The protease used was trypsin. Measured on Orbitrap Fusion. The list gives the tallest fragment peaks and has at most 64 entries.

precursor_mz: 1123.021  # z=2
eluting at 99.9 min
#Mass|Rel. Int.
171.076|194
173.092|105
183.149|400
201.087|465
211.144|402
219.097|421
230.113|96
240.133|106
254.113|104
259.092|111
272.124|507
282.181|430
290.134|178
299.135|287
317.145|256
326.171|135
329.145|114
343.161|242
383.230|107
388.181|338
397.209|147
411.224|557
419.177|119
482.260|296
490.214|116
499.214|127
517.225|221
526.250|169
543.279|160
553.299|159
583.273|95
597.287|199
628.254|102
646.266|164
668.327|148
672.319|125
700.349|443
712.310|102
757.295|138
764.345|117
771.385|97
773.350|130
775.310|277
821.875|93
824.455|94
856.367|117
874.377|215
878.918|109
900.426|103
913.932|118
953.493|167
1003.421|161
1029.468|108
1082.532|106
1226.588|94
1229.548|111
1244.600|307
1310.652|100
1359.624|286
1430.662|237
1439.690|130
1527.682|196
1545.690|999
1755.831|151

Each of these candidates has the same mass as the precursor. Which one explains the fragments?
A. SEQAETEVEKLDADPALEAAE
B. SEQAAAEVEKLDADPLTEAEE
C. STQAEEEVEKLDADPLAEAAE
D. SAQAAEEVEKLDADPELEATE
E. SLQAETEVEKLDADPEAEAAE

Answer: C

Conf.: 99%
Fragment annotation: 171.076 (b2-H2O) | 183.149 (internal PL-CO) | 201.087 (y2-H2O) | 211.144 (internal PL) | 219.097 (y2) | 230.113 (internal TQ) | 259.092 (internal EE) | 272.124 (y3-H2O) | 282.181 (internal PLA) | 290.134 (y3) | 299.135 (b3-H2O) | 317.145 (b3) | 326.171 (internal DPL) | 329.145 (internal QAE) | 343.161 (internal AEAA) | 388.181 (b4) | 397.209 (internal ADPL) | 411.224 (internal PLAE) | 419.177 (y4) | 482.260 (internal PLAEA) | 490.214 (y5) | 499.214 (b5-H2O) | 517.225 (b5) | 553.299 (internal PLAEAA) | 628.254 (b6-H2O) | 646.266 (b6) | 700.349 (y7) | 757.295 (b7-H2O) | 764.345 (b14-H2O(2+)) | 773.350 (b14(2+)) | 775.310 (b7) | 821.875 (b15(2+)) | 856.367 (b8-H2O) | 874.377 (b8) | 913.932 (b17(2+)) | 1003.421 (b9) | 1226.588 (b11-H2O) | 1244.600 (b11) | 1359.624 (b12) | 1430.662 (b13) | 1527.682 (b14-H2O) | 1545.690 (b14) | 1755.831 (b16)